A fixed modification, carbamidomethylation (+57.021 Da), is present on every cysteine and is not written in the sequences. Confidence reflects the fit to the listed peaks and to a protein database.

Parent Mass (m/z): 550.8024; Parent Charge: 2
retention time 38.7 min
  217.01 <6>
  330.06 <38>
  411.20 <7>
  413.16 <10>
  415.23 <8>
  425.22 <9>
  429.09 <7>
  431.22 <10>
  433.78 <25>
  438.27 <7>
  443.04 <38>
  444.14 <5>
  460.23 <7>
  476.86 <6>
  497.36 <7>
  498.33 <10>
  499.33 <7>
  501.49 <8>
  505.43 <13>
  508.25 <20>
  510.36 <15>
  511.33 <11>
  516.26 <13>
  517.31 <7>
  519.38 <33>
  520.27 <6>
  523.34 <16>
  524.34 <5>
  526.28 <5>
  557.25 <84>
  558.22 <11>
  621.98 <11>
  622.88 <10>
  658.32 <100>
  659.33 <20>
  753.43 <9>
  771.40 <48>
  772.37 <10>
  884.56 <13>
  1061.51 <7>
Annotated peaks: 460.23: y4 | 557.25: y5 | 658.32: y6 | 771.40: y7 | 884.56: y8 | 217.01: b2 | 330.06: b3 | 753.43: y7-H2O | 433.78: y8-H2O^2 | 425.22: b4-H2O | 526.28: b5-H2O | 415.23: a4 | 516.26: a5 | 443.04: y8^2 or b4 | 558.22: y5+i | 659.33: y6+i | 772.37: y7+i
Candidate peptides:
1. TDILTPGQQK, very strong
PTMs: none; Theoretical neutral mass: 1099.5873 Da; Matched intensity: 65%; Bond coverage: 5 of 9; Protein: ATPase dynein-related AAA domain-containing protein (mhp696, Q5ZZL2); Residues the ladder does not order: T1-D2, G7-K10

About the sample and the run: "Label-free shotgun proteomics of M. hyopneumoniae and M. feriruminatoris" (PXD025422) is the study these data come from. The study covers Mesomycoplasma hyopneumoniae 232 and Mycoplasma feriruminatoris. Washed cell pellets lysed in urea or SDS (FASP) buffer, reduced, alkylated, digested with Lys-C then trypsin, C18 desalted; nanoLC C18 120 min gradient on LTQ-Orbitrap Velos Pro, positive DDA top-20 CID. Cleaved with trypsin. MS2 spectra: CID, acquired on LTQ Orbitrap Velos. The fragment scans are low resolution (about ±0.5 m/z).